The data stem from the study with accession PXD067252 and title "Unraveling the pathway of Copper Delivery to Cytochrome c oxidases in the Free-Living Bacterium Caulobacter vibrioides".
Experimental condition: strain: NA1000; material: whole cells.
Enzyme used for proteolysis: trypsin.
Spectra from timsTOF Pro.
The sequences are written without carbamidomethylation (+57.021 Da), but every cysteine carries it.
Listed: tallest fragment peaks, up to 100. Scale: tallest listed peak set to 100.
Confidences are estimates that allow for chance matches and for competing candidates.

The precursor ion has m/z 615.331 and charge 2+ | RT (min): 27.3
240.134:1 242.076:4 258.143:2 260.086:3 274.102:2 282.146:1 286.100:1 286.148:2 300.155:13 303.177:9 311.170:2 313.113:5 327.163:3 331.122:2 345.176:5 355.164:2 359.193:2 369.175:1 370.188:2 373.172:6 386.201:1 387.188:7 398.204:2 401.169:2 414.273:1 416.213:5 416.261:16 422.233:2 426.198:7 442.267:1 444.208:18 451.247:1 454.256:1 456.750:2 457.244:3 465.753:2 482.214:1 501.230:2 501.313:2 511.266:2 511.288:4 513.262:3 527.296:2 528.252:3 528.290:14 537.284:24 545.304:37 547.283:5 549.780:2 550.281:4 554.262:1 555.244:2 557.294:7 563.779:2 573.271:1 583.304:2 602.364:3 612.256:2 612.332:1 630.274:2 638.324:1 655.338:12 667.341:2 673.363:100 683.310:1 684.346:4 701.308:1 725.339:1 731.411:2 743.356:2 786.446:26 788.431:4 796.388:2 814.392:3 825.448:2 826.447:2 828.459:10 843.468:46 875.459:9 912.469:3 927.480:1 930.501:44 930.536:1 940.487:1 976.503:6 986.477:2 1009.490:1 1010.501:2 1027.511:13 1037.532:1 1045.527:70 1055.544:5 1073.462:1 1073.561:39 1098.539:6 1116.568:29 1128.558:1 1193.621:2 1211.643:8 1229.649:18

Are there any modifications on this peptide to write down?
None.

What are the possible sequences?
LADSGIQELQR [high, 99%]

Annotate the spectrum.
673.363 y5, 1045.527 y9, 843.468 y7, 930.501 y8, 545.304 y4, 1116.568 y10, 786.446 y6, 444.208 b5, 1229.649 p, 416.261 y3, 1027.511 y9-H2O, 300.155 b3, 303.177 y2, 557.294 b6, 387.188 b4, 426.198 b5-H2O, 373.172 DSGI internal, 416.213 a5, 1055.544 b10, 242.076 DSG-H2O internal, 814.392 b8, 457.244 y8-NH3^2, 260.086 DSG internal, 826.447 y7-NH3, 549.780 y10-H2O^2, 359.193 a4, 465.753 y8^2, 331.122 ADSG internal, 274.102 ADS internal, 527.296 y4-H2O, 286.148 y2-NH3, 258.143 SGI internal, 422.233 y7^2, 456.750 y8-H2O^2, 796.388 b8-H2O, 667.341 b7-H2O, 369.175 b4-H2O, 927.480 b9, 282.146 b3-H2O, 1037.532 b10-H2O, 240.134 SGI-H2O internal, 386.201 SGIQ internal
Probable co-eluting peptide: GVPTSDATAALAR, 2+, precursor 615.33. Ions: 501.313 y5, 602.364 y6, 788.431 y8, 875.459 y9, 976.503 y10, 1073.561 y11